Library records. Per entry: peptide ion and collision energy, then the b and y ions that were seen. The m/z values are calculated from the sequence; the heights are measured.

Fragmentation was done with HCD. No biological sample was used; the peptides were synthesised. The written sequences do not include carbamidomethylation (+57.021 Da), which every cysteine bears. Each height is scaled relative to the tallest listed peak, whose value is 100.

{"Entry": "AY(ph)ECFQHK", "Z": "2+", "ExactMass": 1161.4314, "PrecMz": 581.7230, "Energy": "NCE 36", "ions": [[147.113, 21, "y1+"], [284.172, 64, "y2+"], [315.074, 100, "b2+"], [360.168, 5, "y5++"], [412.230, 11, "y3+"], [424.690, 2, "y6++"], [444.117, 37, "b3+"], [546.204, 19, "y7++"], [559.299, 28, "y4+"], [604.147, 11, "b4+"], [719.329, 45, "y5+"], [848.372, 51, "y6+"], [1091.402, 11, "y7+"]]}

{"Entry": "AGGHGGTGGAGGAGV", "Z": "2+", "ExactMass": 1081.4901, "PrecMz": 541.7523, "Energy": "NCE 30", "ions": [[118.086, 21, "y1+"], [129.066, 8, "b2+"], [175.108, 100, "y2+"], [186.087, 12, "b3+"], [246.145, 13, "y3+"], [303.166, 6, "y4+"], [323.146, 6, "b4+"], [360.188, 9, "y5+"], [362.162, 10, "b10++"], [380.168, 4, "b5+"], [390.673, 28, "b11++"], [419.184, 73, "b12++"], [437.189, 7, "b6+"], [454.702, 30, "b13++"], [483.213, 18, "b14++"], [538.237, 6, "b7+"], [595.258, 9, "b8+"], [652.280, 19, "b9+"], [723.317, 36, "b10+"], [780.338, 28, "b11+"], [837.360, 83, "b12+"], [908.397, 72, "b13+"], [965.418, 33, "b14+"]]}

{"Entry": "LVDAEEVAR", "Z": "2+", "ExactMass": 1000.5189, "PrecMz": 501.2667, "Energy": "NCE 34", "ions": [[175.119, 8, "y1+"], [213.160, 12, "b2+"], [246.156, 3, "y2+"], [328.187, 6, "b3+"], [345.224, 6, "y3+"], [474.267, 11, "y4+"], [603.310, 10, "y5+"], [674.347, 28, "y6+"], [789.374, 100, "y7+"], [888.442, 14, "y8+"]]}

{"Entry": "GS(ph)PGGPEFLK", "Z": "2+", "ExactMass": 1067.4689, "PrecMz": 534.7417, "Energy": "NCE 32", "ions": [[147.113, 56, "y1+"], [225.027, 3, "b2+"], [260.197, 19, "y2+"], [407.265, 18, "y3+"], [422.732, 60, "y8++"], [633.361, 14, "y5+"], [690.382, 20, "y6+"], [747.404, 100, "y7+"], [844.456, 12, "y8+"]]}

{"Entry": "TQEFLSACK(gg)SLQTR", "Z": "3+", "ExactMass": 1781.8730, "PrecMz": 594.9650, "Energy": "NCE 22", "ions": [[175.119, 3, "y1+"], [230.114, 41, "b2+"], [276.167, 5, "y2+"], [359.156, 10, "b3+"], [404.225, 7, "y3+"], [423.743, 5, "y6++"], [503.759, 9, "y7++"], [506.225, 4, "b4+"], [517.309, 4, "y4+"], [539.277, 4, "y8++"], [582.793, 19, "y9++"], [604.341, 15, "y5+"], [619.309, 3, "b5+"], [639.335, 17, "y10++"], [712.869, 30, "y11++"], [777.378, 100, "b7+"], [841.420, 4, "y13++"], [846.479, 6, "y6+"], [1006.510, 4, "y7+"], [1164.579, 3, "y9+"]]}

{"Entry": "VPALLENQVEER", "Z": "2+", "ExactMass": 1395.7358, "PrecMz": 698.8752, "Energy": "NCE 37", "ions": [[175.119, 36, "y1+"], [197.128, 50, "b2+"], [268.166, 50, "b3+"], [304.162, 43, "y2+"], [381.250, 16, "b4+"], [433.204, 16, "y3+"], [494.334, 3, "b5+"], [532.273, 18, "y4+"], [623.376, 1, "b6+"], [649.341, 9, "y11++"], [660.331, 15, "y5+"], [774.374, 60, "y6+"], [865.478, 2, "b8+"], [903.417, 94, "y7+"], [1016.501, 100, "y8+"], [1129.585, 54, "y9+"], [1200.622, 61, "y10+"], [1297.675, 14, "y11+"]]}

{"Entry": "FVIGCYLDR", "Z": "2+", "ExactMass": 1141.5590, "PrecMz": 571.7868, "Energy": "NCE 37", "ions": [[175.119, 39, "y1+"], [247.144, 36, "b2+"], [290.146, 5, "y2+"], [363.666, 2, "y5++"], [392.176, 2, "y6++"], [403.230, 7, "y3+"], [566.293, 14, "y4+"], [726.324, 16, "y5+"], [783.345, 100, "y6+"], [896.429, 98, "y7+"], [995.498, 7, "y8+"]]}

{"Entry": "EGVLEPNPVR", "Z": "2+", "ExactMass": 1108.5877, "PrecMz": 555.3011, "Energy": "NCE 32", "ions": [[175.119, 4, "y1+"], [187.071, 18, "b2+"], [286.140, 14, "b3+"], [291.672, 7, "y5++"], [371.240, 8, "y3+"], [399.224, 2, "b4+"], [485.283, 2, "y4+"], [582.336, 100, "y5+"], [711.378, 25, "y6+"], [824.462, 31, "y7+"], [923.531, 1, "y8+"]]}

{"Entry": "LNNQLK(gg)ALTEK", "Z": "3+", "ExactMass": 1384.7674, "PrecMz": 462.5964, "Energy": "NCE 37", "ions": [[147.113, 47, "y1+"], [228.134, 28, "b2+"], [276.155, 27, "y2+"], [342.177, 17, "b3+"], [377.203, 70, "y3+"], [402.235, 4, "y6++"], [458.777, 2, "y7++"], [470.236, 23, "b4+"], [490.287, 41, "y4+"], [505.293, 1, "b8++"], [522.806, 2, "y8++"], [561.324, 100, "y5+"], [579.828, 4, "y9++"], [583.320, 9, "b5+"], [803.462, 27, "y6+"], [916.546, 14, "y7+"], [1044.605, 3, "y8+"]]}